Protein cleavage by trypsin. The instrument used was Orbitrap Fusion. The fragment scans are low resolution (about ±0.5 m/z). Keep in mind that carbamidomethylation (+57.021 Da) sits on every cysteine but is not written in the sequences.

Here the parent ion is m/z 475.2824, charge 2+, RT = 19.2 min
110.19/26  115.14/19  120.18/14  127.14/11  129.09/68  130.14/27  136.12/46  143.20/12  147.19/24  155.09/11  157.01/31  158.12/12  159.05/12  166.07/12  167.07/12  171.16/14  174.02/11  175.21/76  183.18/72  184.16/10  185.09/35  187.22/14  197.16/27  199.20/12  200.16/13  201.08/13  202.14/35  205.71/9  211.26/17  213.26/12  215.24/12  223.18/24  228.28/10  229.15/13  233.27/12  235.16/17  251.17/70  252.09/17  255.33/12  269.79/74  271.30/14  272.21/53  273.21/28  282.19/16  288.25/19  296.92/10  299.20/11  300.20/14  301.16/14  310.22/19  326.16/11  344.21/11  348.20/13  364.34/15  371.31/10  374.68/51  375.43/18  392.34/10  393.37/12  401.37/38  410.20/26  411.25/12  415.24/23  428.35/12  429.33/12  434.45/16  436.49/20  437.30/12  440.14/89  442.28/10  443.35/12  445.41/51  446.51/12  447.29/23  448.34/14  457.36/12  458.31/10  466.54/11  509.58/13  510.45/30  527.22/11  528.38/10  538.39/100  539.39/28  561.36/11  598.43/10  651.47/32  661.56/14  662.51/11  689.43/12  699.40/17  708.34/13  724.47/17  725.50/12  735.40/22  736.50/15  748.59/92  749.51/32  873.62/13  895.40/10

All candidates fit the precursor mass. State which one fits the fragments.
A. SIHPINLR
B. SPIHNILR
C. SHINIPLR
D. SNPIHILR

SNPIHILR, candidate D.

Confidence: 99%
Ions assigned: 110.19: imm(H), 175.21: y1, 185.09: b2-NH3, 202.14: b2, 269.79: y4(2+), 282.19: b3-NH3, 288.25: y2, 299.20: b3, 374.68: y6(2+), 401.37: y3, 466.54: parent-H2O(2+), 538.39: y4, 539.39: y4 isotope, 651.47: y5, 748.59: y6, 749.51: y6 isotope